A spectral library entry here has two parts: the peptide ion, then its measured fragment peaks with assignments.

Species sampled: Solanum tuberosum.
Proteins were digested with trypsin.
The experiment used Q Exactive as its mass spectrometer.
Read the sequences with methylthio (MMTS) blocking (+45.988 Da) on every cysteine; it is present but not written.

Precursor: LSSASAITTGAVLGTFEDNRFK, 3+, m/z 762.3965
110.072=36.6 120.082=55.9 [immonium F] 129.098=60.0 130.083=26.4 131.084=32.4 136.077=44.1 141.085=17.5 147.105=34.6 155.107=32.1 157.104=49.0
159.080=61.4 169.100=26.5 173.127=97.4 [a2] 175.098=28.6 183.110=67.1 185.115=58.3 187.120=28.4 199.136=20.2 200.115=24.9 201.121=91.3 [b2]
212.107=27.1 215.137=29.3 223.150=32.2 226.121=18.7 228.108=90.2 230.113=38.8 [ASA internal] 242.130=26.0 246.118=31.6 251.141=38.4 252.127=33.0
254.143=23.7 260.159=22.6 [a3] 270.146=89.9 [b3-H2O] 272.157=25.6 284.159=18.7 297.134=21.2 299.139=60.7 313.166=40.9 315.146=28.9 317.151=26.5
329.179=21.9 [TGAV internal] 331.166=41.7 341.187=41.7 368.163=34.1 386.170=28.0 412.219=33.9 430.231=33.2 499.244=17.0 525.303=17.6 564.326=63.3 [y4]
613.817=18.2 [y10^2+] 679.352=18.8 [y5] 727.374=19.8 [y13^2+] 777.899=25.5 [y14^2+] 808.397=22.3 [y6] 828.422=56.2 [y15^2+] 884.965=27.5 [y16^2+] 955.465=26.5 [y7] 963.997=17.9 [y18^2+] 1056.510=21.9 [y8]
1113.533=100.0 [y9] 1226.617=64.6 [y10] 1325.682=24.6 [y11] 1453.742=18.9 [y13]
Certainty: 98%